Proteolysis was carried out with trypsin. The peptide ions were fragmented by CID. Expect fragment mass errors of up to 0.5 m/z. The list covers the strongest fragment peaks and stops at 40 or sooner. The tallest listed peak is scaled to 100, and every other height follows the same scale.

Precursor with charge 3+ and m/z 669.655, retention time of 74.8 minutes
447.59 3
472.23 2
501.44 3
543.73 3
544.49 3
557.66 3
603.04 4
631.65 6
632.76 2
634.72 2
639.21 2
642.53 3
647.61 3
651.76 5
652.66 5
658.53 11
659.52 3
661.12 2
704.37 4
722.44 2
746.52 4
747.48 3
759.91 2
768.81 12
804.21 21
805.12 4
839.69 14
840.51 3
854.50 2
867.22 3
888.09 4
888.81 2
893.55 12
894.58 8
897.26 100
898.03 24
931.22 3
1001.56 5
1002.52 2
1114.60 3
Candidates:
#1 DVDAAEDREIFDEILEK | more likely than not
#2 DVDAAEDRELFDEILEK | less likely
Neutral mass: 2005.943 Da
Explained peaks (first sequence): {"b5": 472.23, "b9(2+)": 501.44, "y6": 746.52, "y12(2+)": 768.81, "y13(2+)": 804.21, "y14(2+)": 839.69, "b8-H2O": 854.50, "y7": 893.55, "y7 isotope": 894.58, "y15(2+)": 897.26, "b16(2+)": 931.22, "b9": 1001.56, "b9 isotope": 1002.52, "b10": 1114.60}